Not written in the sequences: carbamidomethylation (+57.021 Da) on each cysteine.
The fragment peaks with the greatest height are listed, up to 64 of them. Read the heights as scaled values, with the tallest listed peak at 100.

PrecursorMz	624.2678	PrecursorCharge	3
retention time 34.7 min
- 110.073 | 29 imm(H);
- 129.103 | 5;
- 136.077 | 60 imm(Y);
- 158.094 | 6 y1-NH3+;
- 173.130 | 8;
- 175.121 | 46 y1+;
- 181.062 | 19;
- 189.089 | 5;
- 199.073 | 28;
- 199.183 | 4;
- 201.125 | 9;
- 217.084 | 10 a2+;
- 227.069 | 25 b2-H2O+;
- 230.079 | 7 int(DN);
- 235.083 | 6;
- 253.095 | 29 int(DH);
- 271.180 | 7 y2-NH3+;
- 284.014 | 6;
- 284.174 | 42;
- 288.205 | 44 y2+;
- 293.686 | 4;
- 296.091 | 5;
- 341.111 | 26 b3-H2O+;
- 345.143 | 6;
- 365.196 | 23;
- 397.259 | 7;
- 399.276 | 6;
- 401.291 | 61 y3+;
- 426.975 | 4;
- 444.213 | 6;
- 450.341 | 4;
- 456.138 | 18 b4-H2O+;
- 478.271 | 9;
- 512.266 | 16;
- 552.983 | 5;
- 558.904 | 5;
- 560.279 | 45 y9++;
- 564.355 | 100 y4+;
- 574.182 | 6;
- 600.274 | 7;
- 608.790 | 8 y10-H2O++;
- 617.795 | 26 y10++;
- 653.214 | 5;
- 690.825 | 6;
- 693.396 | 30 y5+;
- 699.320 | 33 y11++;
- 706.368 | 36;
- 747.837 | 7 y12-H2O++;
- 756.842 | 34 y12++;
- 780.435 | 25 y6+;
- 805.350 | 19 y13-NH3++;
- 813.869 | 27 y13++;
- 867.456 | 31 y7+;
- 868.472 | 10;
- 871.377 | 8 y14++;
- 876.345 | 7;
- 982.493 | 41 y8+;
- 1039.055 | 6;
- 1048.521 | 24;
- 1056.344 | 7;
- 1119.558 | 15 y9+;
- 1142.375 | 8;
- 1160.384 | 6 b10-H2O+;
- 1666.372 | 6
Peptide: EDNDYDHDSSEYLLR
Est. probability: 0.99
PTMs: none; Formula: C78H111N21O33; Calculated mass: 1869.7653 Da; Mass error: +8.7 ppm; Intensity explained: 69%; Protein match: Voltage-dependent calcium channel gamma-4 subunit (CACNG4, Q9UBN1); Protein positions: 88-102; Measured neutral mass: 1869.782 Da; Order not fixed by the main ion series: none

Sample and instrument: Sample origin: Homo sapiens. Fragmentation method: HCD.